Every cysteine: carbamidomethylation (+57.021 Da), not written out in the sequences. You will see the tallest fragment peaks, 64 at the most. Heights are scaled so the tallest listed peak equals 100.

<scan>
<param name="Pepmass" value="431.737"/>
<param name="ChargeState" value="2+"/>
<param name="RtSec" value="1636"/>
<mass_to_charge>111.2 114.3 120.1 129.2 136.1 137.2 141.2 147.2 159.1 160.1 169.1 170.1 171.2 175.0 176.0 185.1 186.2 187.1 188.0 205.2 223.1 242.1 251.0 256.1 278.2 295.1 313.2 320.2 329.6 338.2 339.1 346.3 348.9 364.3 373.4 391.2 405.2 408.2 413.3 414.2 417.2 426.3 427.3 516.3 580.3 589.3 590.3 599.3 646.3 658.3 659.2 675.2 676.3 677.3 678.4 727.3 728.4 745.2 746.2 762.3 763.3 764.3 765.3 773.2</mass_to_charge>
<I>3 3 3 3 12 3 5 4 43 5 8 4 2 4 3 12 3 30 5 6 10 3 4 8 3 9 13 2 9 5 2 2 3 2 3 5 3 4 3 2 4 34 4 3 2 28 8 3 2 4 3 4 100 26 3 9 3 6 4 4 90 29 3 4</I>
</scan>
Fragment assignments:
y1	185.1
y2	313.2
y3	426.3
y4	589.3
y5	676.3
y6	763.3
b2	187.1
y3-H2O	408.2
b2-H2O	169.1
b3-H2O	256.1
a2	159.1
y2-H2O or y4^2	295.1
Imm-Y	136.1
y3 iso1	427.3
y4 iso1	590.3
y5 iso1	677.3
y6 iso1	764.3
Best match: VSSYLQR[Label:13C(6)15N(4)], probability 99%
Elemental formula: C31[13C]6H61N7[15N]4O12
Theoretical neutral mass: 861.4584 Da
Measured neutral mass: 861.459 Da
Residues the ladder does not order: none

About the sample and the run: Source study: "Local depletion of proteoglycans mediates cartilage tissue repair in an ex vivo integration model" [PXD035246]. Organism of origin: Sus scrofa domesticus. Explants homogenized in Tris with inhibitors, reduced with DTT, alkylated with iodoacetamide, GuHCl resuspension, trypsin digestion, C18 SPE; nanoLC on 50 cm EASY-Spray C18, 60 min gradient, Orbitrap Fusion Lumos DDA with CID ion-trap MS2. Sample conditions: material: articular cartilage explant; medium: SILAC DMEM with 10% dialyzed FBS, heavy arginine and lysine. Cleaved with trypsin. Data were collected with HCD fragmentation on Orbitrap Fusion Lumos. Fragment m/z values are accurate only to about 0.5.